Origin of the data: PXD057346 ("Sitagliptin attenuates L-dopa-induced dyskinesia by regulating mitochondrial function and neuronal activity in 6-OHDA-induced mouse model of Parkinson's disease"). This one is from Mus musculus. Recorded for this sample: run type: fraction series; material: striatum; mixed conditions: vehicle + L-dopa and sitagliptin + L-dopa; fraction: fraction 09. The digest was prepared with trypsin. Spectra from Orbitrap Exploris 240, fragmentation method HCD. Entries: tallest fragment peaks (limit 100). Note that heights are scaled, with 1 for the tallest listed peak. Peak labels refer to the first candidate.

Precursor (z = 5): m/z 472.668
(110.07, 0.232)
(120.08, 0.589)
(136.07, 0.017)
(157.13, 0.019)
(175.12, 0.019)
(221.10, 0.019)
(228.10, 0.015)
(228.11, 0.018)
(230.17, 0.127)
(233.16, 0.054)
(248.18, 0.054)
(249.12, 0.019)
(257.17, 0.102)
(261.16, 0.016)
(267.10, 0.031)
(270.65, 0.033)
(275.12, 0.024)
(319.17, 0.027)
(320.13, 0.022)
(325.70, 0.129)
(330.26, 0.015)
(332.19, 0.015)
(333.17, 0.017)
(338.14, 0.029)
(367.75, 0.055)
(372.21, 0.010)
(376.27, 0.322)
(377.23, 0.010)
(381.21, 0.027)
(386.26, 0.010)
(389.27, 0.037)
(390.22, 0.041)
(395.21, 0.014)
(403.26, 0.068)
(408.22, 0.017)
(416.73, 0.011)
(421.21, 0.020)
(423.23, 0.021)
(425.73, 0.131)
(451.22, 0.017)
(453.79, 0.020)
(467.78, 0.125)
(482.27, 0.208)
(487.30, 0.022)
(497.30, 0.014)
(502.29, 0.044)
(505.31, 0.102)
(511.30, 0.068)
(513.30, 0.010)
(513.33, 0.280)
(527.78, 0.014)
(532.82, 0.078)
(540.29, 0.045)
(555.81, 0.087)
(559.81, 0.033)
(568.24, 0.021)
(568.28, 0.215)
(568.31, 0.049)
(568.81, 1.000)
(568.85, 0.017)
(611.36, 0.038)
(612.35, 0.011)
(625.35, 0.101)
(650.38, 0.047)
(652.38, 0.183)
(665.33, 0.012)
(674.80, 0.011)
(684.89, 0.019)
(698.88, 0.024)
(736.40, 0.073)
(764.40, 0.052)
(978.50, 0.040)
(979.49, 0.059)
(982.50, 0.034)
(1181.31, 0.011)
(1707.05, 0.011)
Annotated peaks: 376.27 [y1]; 513.33 [y2]; 257.17 [y2++]; 650.38 [y3]; 325.70 [y3++]; 390.22 [y4++]; 425.73 [y5++]; 482.27 [y6++]; 555.81 [y7++]; 612.35 [y8++]; 377.23 [b1]; 367.75 [b2++]; 403.26 [b3++]; 467.78 [b4++]; 511.30 [b5++]; 568.81 [b6++]; 625.35 [b7++]; 698.88 [b8++]; 381.21 [y4-H2O++]; 416.73 [y5-H2O++]; 502.29 [b5-H2O++]; 559.81 [b6-H2O++]; 233.16 [internal LF-CO]; 261.16 [internal LF]; 267.10 [internal EH]; 275.12 [internal HH]; 320.13 [internal AEH-H2O]; 332.19 [internal FLA]; 338.14 [internal AEH]; 451.22 [internal LAEH]; 110.07 [imm H]; 120.08 [imm F]; 230.17 [cleaved tag]
Proposed sequence: [TMT6plex]-FK[TMT6plex]AESDLFLAEHHK[TMT6plex]
Match confidence: 0.99
Chemical formula: C101[13C]12H174N23[15N]3O28
Calculated mass: 2358.3305 Da
Share of listed intensity explained: 72%
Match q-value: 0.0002
From protein: Lipopolysaccharide-responsive and beige-like anchor protein (Lrba, Q9ESE1)
Measured neutral mass: 2358.304 Da